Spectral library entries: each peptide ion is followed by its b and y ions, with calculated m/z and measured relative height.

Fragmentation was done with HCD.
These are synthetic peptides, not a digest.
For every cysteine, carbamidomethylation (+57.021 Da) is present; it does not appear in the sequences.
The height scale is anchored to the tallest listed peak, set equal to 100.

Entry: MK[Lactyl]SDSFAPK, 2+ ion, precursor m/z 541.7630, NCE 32
147.113 21 y1+
244.166 93 y2+
315.203 25 y3+
332.164 32 b2+
419.196 12 b3+
462.271 3 y4+
476.243 11 y8++
534.223 3 b4+
549.303 16 y5+
621.255 3 b5+
664.330 10 y6+
751.362 100 y7+
768.323 1 b6+
839.360 2 b7+
951.478 31 y8+

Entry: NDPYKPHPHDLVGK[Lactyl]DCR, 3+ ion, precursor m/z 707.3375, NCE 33
175.119 84 y1+
230.077 100 b2+
327.130 40 b3+
601.273 28 b10++
657.815 23 b11++
707.314 15 y5+
852.400 53 b7+

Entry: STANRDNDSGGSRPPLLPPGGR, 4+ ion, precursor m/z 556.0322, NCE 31
175.119 42 y1+
189.087 45 b2+
193.611 2 y4++
232.140 2 y2+
242.137 48 y5++
260.124 2 b3+
289.162 3 y3+
298.679 1 y6++
374.167 2 b4+
452.274 2 y9++
483.267 24 y5+
542.592 2 b16+++
573.841 1 y11++
596.352 3 y6+
616.654 1 y18+++
630.862 45 y13++
645.295 28 b6+
654.668 17 y19+++
659.790 2 b13++
674.378 33 y14++
678.347 100 y20+++
712.030 7 y21+++
731.892 2 y15++
756.843 11 b15++
759.338 10 b7+
813.385 7 b16++
846.427 1 y17++
869.927 9 b17++
874.365 5 b8+
903.541 2 y9+
924.477 2 y18++
961.397 3 b9+
995.490 1 b20++
1018.418 1 b10+

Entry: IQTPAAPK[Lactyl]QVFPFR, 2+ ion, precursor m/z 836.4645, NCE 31
175.119 77 y1+
242.150 100 b2+
322.187 1 y2+
343.198 39 b3+
419.240 33 y3+
440.250 3 b4+
497.279 6 y7++
511.287 17 b5+
545.806 50 y8++
566.309 24 y4+
581.324 6 y9++
665.369 35 y11++
665.377 35 y5+
715.893 14 y12++
793.436 14 y6+
993.552 31 y7+
1090.604 73 y8+
1161.641 26 y9+
1232.679 14 y10+
1329.731 64 y11+
1430.779 25 y12+
1558.838 3 y13+